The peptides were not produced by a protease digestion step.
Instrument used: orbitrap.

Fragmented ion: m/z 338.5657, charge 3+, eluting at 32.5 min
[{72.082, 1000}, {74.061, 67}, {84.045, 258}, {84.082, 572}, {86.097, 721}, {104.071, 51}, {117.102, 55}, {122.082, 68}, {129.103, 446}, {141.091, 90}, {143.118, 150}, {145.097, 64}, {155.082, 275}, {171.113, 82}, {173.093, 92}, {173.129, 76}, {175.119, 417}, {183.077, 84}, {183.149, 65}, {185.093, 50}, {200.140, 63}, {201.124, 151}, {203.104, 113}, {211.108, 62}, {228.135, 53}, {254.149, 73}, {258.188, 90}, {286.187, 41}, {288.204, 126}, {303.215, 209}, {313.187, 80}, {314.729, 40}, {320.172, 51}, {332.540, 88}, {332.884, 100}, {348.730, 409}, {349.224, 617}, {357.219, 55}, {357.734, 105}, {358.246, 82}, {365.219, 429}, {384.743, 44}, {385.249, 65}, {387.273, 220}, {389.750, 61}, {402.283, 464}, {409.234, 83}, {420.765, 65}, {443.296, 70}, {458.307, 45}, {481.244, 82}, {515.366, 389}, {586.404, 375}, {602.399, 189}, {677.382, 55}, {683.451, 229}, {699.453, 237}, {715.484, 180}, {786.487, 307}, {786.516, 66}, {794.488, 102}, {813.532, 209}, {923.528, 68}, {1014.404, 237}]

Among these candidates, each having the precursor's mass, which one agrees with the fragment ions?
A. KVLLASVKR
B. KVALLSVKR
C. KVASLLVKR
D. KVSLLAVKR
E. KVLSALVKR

C, that is, KVASLLVKR.

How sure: 99%
Assignments:
- 72.082: immonium V
- 84.082: immonium K-NH3
- 86.097: immonium L/I
- 175.119: y1
- 258.188: y4^2+
- 286.187: y2-NH3
- 303.215: y2
- 314.729: y5^2+
- 358.246: y6^2+
- 402.283: y3
- 443.296: y8^2+
- 515.366: y4
- 715.484: y6
- 786.516: y7